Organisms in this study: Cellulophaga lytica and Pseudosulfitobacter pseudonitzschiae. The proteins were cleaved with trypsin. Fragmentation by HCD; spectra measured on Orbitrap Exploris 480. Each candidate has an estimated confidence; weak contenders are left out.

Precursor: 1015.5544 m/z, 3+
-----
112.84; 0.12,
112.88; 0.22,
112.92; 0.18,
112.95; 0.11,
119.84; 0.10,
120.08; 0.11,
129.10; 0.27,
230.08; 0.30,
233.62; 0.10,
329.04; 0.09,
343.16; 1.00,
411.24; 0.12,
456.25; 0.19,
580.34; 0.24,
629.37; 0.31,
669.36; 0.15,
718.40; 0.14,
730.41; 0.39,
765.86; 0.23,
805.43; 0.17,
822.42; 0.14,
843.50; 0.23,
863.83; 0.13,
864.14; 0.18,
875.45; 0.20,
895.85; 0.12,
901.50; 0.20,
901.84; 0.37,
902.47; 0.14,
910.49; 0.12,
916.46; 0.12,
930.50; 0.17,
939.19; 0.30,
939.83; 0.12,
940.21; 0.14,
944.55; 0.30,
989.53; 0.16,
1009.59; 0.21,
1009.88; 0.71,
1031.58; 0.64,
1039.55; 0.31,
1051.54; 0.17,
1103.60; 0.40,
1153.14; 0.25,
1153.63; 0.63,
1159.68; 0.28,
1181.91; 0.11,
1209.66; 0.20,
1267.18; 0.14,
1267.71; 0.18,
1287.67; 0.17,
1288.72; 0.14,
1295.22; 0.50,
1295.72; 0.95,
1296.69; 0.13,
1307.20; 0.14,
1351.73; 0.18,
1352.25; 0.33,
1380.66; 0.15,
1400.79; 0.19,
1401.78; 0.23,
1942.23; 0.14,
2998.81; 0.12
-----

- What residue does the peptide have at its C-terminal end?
  Arginine (R)

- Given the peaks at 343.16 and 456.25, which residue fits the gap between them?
  Gap of 113.09 observed, consistent with residue mass 113.08 for leucine or isoleucine (L/I).

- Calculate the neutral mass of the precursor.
  A neutral mass of 3043.641 Da follows from (m/z − 1.00728) × 3.

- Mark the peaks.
  120.08 = F immonium, 230.08 = b2, 343.16 = b3, 456.25 = b4, 580.34 = y11++, 629.37 = y6, 718.40 = y13++, 730.41 = y7, 805.43 = b16++, 822.42 = b8-NH3, 843.50 = y8, 875.45 = y17++, 901.50 = y26+++, 901.84 = y26+++ isotope, 930.50 = y18-H2O++, 939.19 = y27+++, 944.55 = y9, 1009.88 = precursor-NH3+++, 1031.58 = y10, 1039.55 = y20++, 1103.60 = y21++, 1153.14 = y22++, 1159.68 = y11, 1209.66 = y23++, 1288.72 = y12, 1295.22 = y25++, 1295.72 = b12, 1351.73 = y26++, 1352.25 = y26++ isotope

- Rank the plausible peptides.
  NDLIGNLVKTVQGAADFEKSTLTGVINAR - very strong